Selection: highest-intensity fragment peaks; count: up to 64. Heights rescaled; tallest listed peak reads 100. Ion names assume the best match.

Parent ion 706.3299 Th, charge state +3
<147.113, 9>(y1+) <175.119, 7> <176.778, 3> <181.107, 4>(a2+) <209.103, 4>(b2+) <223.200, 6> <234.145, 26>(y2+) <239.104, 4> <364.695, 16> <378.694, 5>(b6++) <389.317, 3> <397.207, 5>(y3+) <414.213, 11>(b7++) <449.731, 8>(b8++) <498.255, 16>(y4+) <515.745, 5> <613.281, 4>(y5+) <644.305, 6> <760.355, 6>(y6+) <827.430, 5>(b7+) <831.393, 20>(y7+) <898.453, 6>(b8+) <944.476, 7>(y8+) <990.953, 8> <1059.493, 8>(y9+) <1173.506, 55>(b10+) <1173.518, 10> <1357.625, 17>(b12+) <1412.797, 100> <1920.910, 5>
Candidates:
  HADRYIAAC(cam)DLAFDTYSK, almost certain
Mods: carbamidomethylation on C9; Explained intensity: 56%; Bond coverage: 13 of 17; Source protein: Putative thymidylate synthase ThyX (thyX, A0A060HC10); Species: Nitrososphaera viennensis

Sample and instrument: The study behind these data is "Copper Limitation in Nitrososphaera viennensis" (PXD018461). Taxon: Nitrososphaera viennensis EN76. Sample details: strain: EN76; material: cells; treatment: copper limitation (TETA chelator); time: 13 days; extract: TRIzol protein extract. Digest: trypsin. The data come from Q Exactive Plus. Processing: isotope clusters collapsed and converted to charge 1; other peaks left as measured.